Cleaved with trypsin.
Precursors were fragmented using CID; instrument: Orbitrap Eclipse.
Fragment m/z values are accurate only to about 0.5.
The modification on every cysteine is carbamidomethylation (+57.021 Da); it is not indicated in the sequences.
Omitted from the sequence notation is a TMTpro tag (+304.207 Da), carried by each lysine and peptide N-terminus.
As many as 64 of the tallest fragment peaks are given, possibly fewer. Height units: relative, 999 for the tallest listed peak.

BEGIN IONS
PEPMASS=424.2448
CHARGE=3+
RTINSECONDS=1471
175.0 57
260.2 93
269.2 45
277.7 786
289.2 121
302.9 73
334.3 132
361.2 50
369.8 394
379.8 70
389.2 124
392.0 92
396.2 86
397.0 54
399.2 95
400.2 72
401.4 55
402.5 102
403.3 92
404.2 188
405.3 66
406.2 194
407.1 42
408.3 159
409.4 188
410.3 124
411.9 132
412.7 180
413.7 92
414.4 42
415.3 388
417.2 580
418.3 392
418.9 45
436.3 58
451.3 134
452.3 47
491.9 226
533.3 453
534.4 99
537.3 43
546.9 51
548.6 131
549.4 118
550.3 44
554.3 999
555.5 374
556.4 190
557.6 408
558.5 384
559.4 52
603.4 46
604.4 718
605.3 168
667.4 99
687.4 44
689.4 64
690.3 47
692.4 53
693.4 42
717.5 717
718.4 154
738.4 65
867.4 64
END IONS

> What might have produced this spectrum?
1. VEALHQNR (high)

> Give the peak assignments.
  175.0 y1
  277.7 y4 2+
  289.2 y2
  334.3 y5 2+
  369.8 y6 2+
  399.2 y3-H2O
  404.2 b1
  405.3 b1 13C
  417.2 y3
  491.9 b6 2+
  533.3 b2
  534.4 b2 13C
  537.3 y4-NH3
  554.3 y4
  555.5 y4 13C
  604.4 b3
  605.3 b3 13C
  667.4 y5
  717.5 b4
  718.4 b4 13C
  738.4 y6
  867.4 y7

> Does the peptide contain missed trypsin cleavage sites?
No missed cleavages.